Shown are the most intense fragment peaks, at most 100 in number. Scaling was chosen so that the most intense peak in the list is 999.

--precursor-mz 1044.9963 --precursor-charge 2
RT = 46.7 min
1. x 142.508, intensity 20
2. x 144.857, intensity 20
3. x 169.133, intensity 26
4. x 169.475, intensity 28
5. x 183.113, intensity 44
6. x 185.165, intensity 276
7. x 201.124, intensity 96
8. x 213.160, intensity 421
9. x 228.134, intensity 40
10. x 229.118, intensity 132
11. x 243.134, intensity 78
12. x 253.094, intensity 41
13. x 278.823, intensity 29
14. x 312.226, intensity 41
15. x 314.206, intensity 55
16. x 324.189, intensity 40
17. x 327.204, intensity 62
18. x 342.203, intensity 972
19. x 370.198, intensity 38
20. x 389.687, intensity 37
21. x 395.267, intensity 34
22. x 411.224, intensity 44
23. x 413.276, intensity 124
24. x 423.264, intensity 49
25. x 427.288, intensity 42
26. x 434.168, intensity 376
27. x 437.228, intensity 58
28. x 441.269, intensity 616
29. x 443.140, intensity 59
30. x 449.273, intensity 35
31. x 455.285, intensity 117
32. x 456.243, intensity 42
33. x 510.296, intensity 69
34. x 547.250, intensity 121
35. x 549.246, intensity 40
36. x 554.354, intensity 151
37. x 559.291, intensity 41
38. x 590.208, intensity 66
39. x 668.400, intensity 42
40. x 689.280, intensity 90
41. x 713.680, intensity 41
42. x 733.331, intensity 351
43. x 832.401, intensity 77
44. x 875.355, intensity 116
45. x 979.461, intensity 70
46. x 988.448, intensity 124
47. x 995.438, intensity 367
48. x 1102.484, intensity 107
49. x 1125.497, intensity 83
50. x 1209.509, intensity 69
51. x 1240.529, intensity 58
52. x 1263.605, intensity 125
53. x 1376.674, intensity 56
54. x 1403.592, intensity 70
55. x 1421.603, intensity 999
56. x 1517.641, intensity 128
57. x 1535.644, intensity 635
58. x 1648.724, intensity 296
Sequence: VIEVINPDDDFVWIHDY, firm
Modified residues: none
Precursor error: -2.9 ppm
Share of listed intensity explained: 80%
Bond coverage: 11 of 16
Precursor neutral mass: 2087.978 Da
Peptide ends: one end was not made by the enzyme
Assigned peaks:
- a(2), 185.165
- internal EV-CO, 201.124
- b(2), 213.160
- internal IN, 228.134
- internal EV, 229.118
- internal IE, 243.134
- internal HD, 253.094
- a(3), 314.206
- b(3)-H2O, 324.189
- internal VIN, 327.204
- b(3), 342.203
- a(4), 413.276
- b(4)-H2O, 423.264
- y(3), 434.168
- internal WIH, 437.228
- b(4), 441.269
- internal PDDD, 443.140
- internal IEVI, 455.285
- internal EVIN, 456.243
- y(4), 547.250
- b(5), 554.354
- internal PDDDF, 590.208
- b(6), 668.400
- internal PDDDFV, 689.280
- y(5), 733.331
- y(6), 832.401
- y(7), 979.461
- y(9), 1209.509
- y(11)-H2O, 1403.592
- y(11), 1421.603
- y(12)-H2O, 1517.641
- y(12), 1535.644
- y(13), 1648.724

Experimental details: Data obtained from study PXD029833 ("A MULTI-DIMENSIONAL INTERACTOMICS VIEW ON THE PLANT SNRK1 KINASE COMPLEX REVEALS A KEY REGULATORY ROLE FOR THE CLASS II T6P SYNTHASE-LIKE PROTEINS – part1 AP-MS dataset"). Sample: Arabidopsis thaliana. Digestion: trypsin.